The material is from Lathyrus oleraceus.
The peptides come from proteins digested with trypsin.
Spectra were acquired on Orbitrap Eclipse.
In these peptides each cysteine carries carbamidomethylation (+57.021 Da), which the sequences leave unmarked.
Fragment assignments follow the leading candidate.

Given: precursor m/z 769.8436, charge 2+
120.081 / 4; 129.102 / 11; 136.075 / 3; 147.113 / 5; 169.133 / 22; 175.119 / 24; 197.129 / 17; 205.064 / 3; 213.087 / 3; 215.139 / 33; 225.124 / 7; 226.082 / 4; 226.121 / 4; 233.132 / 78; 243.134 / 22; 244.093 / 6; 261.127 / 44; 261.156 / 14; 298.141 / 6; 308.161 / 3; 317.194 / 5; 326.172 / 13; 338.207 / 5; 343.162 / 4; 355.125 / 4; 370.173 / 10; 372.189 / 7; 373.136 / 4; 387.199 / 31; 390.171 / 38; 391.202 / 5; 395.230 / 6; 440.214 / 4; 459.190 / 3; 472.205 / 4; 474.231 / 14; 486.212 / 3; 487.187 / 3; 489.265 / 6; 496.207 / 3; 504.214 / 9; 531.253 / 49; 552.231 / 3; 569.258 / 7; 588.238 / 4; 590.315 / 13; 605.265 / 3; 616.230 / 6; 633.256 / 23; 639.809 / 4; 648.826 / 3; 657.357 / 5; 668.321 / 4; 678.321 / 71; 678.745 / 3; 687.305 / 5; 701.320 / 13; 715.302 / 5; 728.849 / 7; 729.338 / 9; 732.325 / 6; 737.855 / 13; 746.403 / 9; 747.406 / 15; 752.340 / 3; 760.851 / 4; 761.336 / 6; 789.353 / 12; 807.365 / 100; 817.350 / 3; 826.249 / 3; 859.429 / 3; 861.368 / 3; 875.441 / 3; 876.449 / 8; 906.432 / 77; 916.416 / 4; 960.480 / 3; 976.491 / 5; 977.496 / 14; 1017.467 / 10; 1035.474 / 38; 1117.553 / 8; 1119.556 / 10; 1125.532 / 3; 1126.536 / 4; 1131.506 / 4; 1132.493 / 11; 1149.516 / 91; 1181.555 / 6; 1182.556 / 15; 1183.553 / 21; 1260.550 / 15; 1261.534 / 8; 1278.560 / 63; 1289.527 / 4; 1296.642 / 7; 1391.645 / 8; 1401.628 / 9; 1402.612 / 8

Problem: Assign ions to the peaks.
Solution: 120.081 (imm F), 175.119 (y1+), 197.129 (b2-CH4SO+), 213.087 (PD internal), 226.082 (EN-H2O internal), 233.132 (a2+), 244.093 (EN internal), 261.127 (b2+), 326.172 (b3-CH4SO+), 343.162 (NEV internal), 355.125 (ENE-H2O internal), 370.173 (y3-NH3+), 373.136 (ENE internal), 387.199 (y3+), 390.171 (b3+), 440.214 (b4-CH4SO+), 472.205 (ENEV internal), 474.231 (y4+), 487.187 (b4-NH3+), 504.214 (b4+), 531.253 (y5+), 569.258 (b5-CH4SO+), 605.265 (a5+), 616.230 (b5-NH3+), 633.256 (b5+), 668.321 (b6-CH4SO+), 678.321 (y6+), 715.302 (b6-NH3+), 732.325 (b6+), 761.336 (precursor-NH3++), 789.353 (y7-H2O+), 807.365 (y7+), 861.368 (b7+), 906.432 (y8+), 1017.467 (y9-H2O+), 1035.474 (y9+), 1131.506 (y10-H2O+), 1132.493 (y10-NH3+), 1149.516 (y10+), 1260.550 (y11-H2O+), 1261.534 (y11-NH3+), 1278.560 (y11+), 1391.645 (y12+)

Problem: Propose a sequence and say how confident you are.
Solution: M[+15.9949]LENEVEFGSPDR (99%)
Probably mixed in: ELLGM[+15.9949]TEGVTVENK, charge 2, m/z 768.39; its peaks: 147.113 (y1+), 243.134 (b2+), 261.156 (y2+), 489.265 (y4+), 590.315 (y5+), 746.403 (y7+), 976.491 (y9+)